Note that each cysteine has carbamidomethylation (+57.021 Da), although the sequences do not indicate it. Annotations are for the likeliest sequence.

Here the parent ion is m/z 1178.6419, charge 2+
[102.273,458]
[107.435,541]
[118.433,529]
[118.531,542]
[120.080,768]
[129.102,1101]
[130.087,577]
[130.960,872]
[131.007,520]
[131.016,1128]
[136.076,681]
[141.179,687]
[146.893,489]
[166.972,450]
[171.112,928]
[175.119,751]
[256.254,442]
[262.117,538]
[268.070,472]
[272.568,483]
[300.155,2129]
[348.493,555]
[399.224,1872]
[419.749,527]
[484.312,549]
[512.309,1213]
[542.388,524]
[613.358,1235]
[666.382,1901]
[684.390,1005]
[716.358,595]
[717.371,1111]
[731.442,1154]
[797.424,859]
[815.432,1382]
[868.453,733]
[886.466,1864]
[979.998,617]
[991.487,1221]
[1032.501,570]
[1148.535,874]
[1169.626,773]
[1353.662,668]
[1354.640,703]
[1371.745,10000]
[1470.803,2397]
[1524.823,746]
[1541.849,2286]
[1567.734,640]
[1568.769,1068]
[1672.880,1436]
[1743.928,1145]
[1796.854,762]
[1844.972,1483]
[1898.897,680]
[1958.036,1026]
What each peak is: y6 = 731.442 | y12 = 1371.745 | y13 = 1470.803 | y14 = 1541.849 | y15 = 1672.880 | y16 = 1743.928 | y17 = 1844.972 | y18 = 1958.036 | b2 = 171.112 | b3 = 300.155 | b4 = 399.224 | b5 = 512.309 | b6 = 613.358 | b7 = 684.390 | b8 = 815.432 | b9 = 886.466 | y1-H2O = 129.102 | y1-NH3 = 130.087 | y14-NH3 = 1524.823 | b7-H2O = 666.382 | b8-H2O = 797.424 | b9-H2O = 868.453 | a5 = 484.312 | parent-H2O++ = 1169.626
Top candidate: AVEVLTAMAVPVELSDRESLVK [fairly confident]
Formula: C103H178N26O34S
Calculated monoisotopic mass: 2355.2719 Da
Bond coverage: 10 of 21
Order not fixed by the main ion series: A1-V2, P11-D16, R17-K22

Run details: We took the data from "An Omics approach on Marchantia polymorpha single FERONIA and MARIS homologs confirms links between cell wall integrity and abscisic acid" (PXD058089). The sample was obtained from Marchantia polymorpha. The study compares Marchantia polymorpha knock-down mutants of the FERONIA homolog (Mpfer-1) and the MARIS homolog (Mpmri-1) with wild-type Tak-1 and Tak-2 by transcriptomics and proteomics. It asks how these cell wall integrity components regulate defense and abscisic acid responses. Conditions of this sample: run type: fraction series; material: thallus with rhizoids; pooled conditions: Tak-1, Tak-2, Mpfer-1, Mpmri-1; extract: strong cation exchange fractionation; fraction: SCX fraction 8. Digestion of the proteins employed trypsin. Instrument used: Q Exactive Plus. Fragmentation used: HCD.